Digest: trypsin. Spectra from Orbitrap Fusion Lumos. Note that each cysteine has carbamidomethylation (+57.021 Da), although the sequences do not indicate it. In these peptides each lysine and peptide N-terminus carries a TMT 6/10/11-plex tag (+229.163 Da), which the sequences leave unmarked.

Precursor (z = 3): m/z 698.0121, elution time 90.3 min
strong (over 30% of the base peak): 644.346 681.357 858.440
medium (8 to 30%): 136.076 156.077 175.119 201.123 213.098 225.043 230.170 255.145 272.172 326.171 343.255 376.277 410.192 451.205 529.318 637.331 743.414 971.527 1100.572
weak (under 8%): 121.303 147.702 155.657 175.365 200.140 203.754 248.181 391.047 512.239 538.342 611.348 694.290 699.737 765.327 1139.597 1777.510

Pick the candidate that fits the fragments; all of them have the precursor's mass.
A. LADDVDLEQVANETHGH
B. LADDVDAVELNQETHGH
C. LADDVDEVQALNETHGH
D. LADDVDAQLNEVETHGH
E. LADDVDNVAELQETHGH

LADDVDLEQVANETHGH, labeled A. b and y ions matched in the spectrum: 12 for A, 8 for B, 9 for C, 8 for D and 8 for E.

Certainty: 99%
Identified fragments: 156.077 is y1, 213.098 is y2, 230.170 is cleaved tag, 343.255 is b1, 451.205 is y4, 529.318 is b3, 644.346 is b4, 694.290 is y6, 743.414 is b5, 765.327 is y7, 858.440 is b6, 971.527 is b7, 1100.572 is b8